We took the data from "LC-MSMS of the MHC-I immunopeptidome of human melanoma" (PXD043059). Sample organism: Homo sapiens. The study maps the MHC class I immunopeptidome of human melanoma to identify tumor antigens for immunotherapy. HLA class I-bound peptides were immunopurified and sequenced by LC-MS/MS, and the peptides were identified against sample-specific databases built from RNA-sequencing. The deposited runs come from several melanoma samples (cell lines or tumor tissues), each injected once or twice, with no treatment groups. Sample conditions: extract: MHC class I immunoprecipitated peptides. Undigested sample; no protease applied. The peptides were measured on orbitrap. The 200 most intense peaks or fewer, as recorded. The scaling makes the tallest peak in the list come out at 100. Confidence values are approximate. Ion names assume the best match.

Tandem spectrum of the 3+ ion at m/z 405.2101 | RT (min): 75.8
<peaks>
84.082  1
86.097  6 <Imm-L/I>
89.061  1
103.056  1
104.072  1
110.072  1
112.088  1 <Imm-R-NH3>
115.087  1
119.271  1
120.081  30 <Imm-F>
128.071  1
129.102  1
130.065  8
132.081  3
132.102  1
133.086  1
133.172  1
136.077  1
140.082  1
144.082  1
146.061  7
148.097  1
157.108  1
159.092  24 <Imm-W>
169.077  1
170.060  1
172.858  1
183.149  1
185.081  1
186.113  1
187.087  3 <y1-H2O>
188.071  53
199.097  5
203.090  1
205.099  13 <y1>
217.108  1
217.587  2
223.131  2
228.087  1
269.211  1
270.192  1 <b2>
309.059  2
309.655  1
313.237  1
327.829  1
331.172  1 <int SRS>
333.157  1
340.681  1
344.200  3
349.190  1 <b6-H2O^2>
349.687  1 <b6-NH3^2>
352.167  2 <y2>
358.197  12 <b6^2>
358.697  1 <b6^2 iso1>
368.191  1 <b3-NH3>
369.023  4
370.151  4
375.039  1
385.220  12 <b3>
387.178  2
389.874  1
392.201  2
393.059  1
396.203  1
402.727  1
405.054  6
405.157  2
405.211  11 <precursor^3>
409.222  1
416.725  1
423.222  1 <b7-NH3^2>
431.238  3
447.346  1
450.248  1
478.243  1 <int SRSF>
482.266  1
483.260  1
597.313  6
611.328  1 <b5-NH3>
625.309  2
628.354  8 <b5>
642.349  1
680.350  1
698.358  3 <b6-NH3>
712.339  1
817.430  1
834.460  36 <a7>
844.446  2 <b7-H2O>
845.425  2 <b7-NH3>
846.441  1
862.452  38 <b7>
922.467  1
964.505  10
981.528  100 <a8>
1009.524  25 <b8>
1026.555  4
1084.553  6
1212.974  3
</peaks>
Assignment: RLDSRSFFW
Reliability: 0.99
Modifications: none
Molecular formula: C57H80N16O14
Theoretical neutral mass: 1212.6040 Da
Cleavages seen: 6 of 8
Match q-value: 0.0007
Protein match: Nicastrin (NCSTN, Q92542)
Protein positions: 281-289
Residues whose order the peaks leave open: R1-L2, S4-R5